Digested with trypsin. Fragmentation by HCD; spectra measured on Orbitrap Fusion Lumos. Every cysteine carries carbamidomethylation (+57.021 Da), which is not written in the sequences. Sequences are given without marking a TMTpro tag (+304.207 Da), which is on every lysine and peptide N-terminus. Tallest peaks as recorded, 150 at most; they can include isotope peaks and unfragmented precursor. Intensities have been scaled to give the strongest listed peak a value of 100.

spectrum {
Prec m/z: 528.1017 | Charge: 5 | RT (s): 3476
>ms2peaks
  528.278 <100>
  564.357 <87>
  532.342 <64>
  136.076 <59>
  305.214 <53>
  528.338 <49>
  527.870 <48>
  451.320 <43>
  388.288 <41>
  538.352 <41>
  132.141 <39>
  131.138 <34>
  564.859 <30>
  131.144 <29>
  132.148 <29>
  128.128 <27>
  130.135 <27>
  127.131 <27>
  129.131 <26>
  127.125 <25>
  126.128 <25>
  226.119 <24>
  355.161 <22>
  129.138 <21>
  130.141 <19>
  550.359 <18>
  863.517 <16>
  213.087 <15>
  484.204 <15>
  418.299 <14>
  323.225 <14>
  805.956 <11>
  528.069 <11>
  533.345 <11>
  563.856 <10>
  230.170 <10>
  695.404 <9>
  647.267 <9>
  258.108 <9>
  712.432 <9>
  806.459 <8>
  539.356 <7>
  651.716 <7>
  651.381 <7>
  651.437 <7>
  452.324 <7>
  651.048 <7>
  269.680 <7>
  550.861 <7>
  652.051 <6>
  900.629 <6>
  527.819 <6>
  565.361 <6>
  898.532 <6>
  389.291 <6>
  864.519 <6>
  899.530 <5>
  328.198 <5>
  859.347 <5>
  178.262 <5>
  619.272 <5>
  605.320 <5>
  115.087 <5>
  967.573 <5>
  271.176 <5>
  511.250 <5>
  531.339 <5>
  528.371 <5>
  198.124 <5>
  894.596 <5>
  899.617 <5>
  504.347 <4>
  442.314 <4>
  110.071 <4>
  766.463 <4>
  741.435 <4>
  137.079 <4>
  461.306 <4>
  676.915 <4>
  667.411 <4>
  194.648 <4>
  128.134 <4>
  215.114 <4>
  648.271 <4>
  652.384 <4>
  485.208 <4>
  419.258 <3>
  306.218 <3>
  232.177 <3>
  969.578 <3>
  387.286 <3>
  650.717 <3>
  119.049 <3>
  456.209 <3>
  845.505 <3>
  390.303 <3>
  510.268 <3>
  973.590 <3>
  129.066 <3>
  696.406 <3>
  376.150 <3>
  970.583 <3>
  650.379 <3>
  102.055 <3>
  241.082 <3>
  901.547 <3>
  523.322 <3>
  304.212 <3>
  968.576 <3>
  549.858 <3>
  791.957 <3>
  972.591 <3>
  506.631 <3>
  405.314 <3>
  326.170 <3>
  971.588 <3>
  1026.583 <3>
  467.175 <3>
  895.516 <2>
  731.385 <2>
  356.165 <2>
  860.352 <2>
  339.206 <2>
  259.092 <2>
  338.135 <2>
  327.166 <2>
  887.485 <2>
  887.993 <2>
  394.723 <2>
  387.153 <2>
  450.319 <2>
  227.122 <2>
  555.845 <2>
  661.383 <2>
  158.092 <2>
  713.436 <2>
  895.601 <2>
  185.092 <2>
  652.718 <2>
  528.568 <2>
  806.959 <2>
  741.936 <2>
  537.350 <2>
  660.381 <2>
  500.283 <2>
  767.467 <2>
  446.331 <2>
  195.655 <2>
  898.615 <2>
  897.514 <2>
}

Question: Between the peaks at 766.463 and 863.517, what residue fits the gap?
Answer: Taking the difference yields 97.054, in agreement with proline (P), residue mass 97.053.

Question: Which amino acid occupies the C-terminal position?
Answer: Lysine [K].

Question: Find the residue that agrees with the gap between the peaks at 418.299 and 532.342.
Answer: A residue mass of 114.043, that of asparagine (N), matches the observed gap of 114.043.

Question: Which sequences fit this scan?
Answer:
* LNYKPQEEYPDLSK [very high]

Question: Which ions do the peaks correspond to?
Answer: b4 2+ at 564.357 | b2 at 532.342 | immonium Y at 136.076 | tag ion at 305.214 | y1 at 451.320 | y2 at 538.352 | reporter at 132.141 | reporter at 131.138 | b4 2+ isotope at 564.859 | reporter at 131.144 | reporter at 132.148 | reporter at 128.128 | reporter at 130.135 | reporter at 127.131 | reporter at 129.131 | reporter at 127.125 | reporter at 126.128 | PQ internal at 226.119 | PQE internal at 355.161 | reporter at 129.138 | reporter at 130.141 | y5 at 863.517 | PD internal at 213.087 | PQEE internal at 484.204 | b1 at 418.299 | b8 2+ at 805.956 | b2 isotope at 533.345 | b3 at 695.404 | PQEEY internal at 647.267 | QE internal at 258.108 | b8 2+ isotope at 806.459 | y2 isotope at 539.356 | y3 at 651.437 | y1 isotope at 452.324 | y2 2+ at 269.680 | b4 2+ 2nd isotope at 565.361 | y5 isotope at 864.519 | PQ-CO internal at 198.124 | a2 at 504.347 | y4 at 766.463 | b7 2+ at 741.435 | immonium Y isotope at 137.079 | b6 2+ at 676.915 | a3 at 667.411 | reporter at 128.134 | PQEEY internal isotope at 648.271 | PQEE internal isotope at 485.208 | tag ion isotope at 306.218 | y5-H2O at 845.505 | a1 at 390.303 | b3 isotope at 696.406 | YPD internal at 376.150 | immonium E at 102.055 | EE-H2O internal at 241.082 | PDL internal at 326.170 | y6 at 1026.583 | PQE internal isotope at 356.165 | EE internal at 259.092 | b9 2+ at 887.485 | b9 2+ isotope at 887.993 | QEE internal at 387.153 | PQ internal isotope at 227.122 | b4-NH3 2+ at 555.845 | PD-CO internal at 185.092 | b8 2+ 2nd isotope at 806.959 | b7 2+ isotope at 741.936 | y4 isotope at 767.467

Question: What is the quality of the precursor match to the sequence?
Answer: We calculate m/z 528.1009, so the error is +1.6 ppm.

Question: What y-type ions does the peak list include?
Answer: y1, y2, y3, y4, y5 and y6.

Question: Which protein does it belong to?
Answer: Creatine kinase M-type (Ckm, P07310), residues 12 to 25.

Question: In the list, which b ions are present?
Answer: b1, b2, b3, b4, b6, b7, b8 and b9.